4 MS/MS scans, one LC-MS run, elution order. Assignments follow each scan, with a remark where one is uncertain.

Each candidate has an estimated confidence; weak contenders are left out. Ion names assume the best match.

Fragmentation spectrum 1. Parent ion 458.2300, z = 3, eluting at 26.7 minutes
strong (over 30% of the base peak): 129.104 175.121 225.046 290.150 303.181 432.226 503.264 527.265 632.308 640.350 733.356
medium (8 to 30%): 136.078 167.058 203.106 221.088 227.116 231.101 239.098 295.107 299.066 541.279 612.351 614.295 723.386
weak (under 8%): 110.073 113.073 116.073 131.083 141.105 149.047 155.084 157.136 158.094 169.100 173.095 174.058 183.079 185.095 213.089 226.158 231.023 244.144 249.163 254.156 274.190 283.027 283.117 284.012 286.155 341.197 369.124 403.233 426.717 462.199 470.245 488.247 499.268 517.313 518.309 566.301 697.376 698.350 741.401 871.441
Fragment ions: 175.12: y1 +R, 303.18: y2 +Q, 432.23: y3 +E, 503.26: y4 +A, 632.31: y5 +E, 733.36: y6 +T, 244.14: b2 +SR, 341.20: b3 +P, 470.25: b4 +Q(+0.98), 527.27: b5 +G, 640.35: b6 +L, 741.40: b7 +T, 158.09: y1-17, 286.16: y2-17, 614.30: y5-18, 227.12: b2-17, 723.39: b7-18, 426.72: b8-18^2+, 499.27: a5, 612.35: a6, 203.11: int(TE-28), 213.09: int(TE-18), 231.10: int(TE)
Peptide: SRPQ(+0.98)GLTEAEQR - fairly high

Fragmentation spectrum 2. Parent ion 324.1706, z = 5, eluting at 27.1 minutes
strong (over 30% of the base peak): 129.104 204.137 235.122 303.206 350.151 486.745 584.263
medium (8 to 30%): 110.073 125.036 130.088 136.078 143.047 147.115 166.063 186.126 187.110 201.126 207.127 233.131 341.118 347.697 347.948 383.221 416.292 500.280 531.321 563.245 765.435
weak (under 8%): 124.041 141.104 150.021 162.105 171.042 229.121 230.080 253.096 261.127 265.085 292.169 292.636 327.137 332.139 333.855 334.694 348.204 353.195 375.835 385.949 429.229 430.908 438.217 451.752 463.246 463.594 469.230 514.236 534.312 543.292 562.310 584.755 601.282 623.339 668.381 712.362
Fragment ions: 147.12: y1 +K, 204.14: y2 +G, 303.21: y3 +V, 416.29: y4 +L, 531.32: y5 +D, 668.38: y6 +H, 334.69: y6^2+, 765.44: y7 +P, 383.22: y7^2+, 451.75: y8^2+ +H, 500.28: y9^2+ +P, 333.86: y9^3+, 430.91: y11^3+ +YK, 230.08: b2 +ND, 327.14: b3 +P, 601.28: b10^2+, 129.10: y1-18, 130.09: y1-17, 186.13: y2-18, 187.11: y2-17, 350.15: int(PHD), 562.31: int(PHDLV), 584.26: int(PHPHD), 623.34: int(PYKPH), 110.07: imm(H), 136.08: imm(Y)
Peptide: NDPYKPHPHDLVGK - high

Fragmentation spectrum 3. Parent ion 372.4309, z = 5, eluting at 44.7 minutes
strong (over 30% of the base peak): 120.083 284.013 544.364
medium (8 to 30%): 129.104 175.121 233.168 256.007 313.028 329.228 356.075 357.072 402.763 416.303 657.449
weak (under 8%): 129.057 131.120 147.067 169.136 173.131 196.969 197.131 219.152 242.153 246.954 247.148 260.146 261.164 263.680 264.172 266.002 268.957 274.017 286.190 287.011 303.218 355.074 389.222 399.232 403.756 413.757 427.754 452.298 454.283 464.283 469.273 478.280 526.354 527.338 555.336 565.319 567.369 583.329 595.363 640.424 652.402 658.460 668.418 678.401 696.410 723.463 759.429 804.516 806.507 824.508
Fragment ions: 175.12: y1 +R, 303.22: y2 +K, 416.30: y3 +L, 544.36: y4 +Q, 657.45: y5 +L, 329.23: y5^2+, 804.52: y6 +F, 402.76: y6^2+, 452.30: y7^2+ +V, 260.15: b2 +MK, 427.75: b7^2+, 478.28: b8^2+ +T, 286.19: y2-17, 526.35: y4-18, 527.34: y4-17, 264.17: y4-17^2+, 640.42: y5-17, 469.27: b8-18^2+, 389.22: int(FLQ), 454.28: int(RPVT), 120.08: imm(F)
Peptide: MKIERPVTVFLQLKR - high

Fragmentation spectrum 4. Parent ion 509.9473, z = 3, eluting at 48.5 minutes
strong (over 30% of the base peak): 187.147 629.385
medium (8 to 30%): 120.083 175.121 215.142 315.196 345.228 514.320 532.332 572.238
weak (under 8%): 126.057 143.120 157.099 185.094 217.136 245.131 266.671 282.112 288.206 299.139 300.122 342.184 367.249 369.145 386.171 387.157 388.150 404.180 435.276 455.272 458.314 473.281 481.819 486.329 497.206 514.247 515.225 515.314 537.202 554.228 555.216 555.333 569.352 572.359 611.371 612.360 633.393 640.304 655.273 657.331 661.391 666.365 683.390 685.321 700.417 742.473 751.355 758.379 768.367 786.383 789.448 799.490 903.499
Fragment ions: 175.12: y1 +R, 288.21: y2 +L, 435.28: y3 +F, 532.33: y4 +P, 266.67: y4^2+, 629.39: y5 +P, 315.20: y5^2+, 742.47: y6 +I, 799.49: y7 +G, 215.14: b2 +TL, 786.38: b8, 514.32: y4-18, 612.36: y5-17, 768.37: b8-18, 187.15: a2, 758.38: a8, 157.10: int(PS-28), 185.09: int(PS), 217.14: int(PF-28), 245.13: int(PF), 282.11: int(PSN(+0.98)-18), 300.12: int(PSN(+0.98)), 342.18: int(PPF), 387.16: int(PSN(+0.98)S), 388.15: int(N(+0.98)SQG), 455.27: int(IPPF), 572.24: int(PSN(+0.98)SQG), 120.08: imm(F)
Peptide: TLPSN(+0.98)SQGIPPFLR - low or TLPSNSQ(+0.98)GIPPFLR - low
The site of the modification is ambiguous.

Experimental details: The sample analysed here came from Homo sapiens. Peptides were produced with trypsin as the protease. Frag. method: HCD.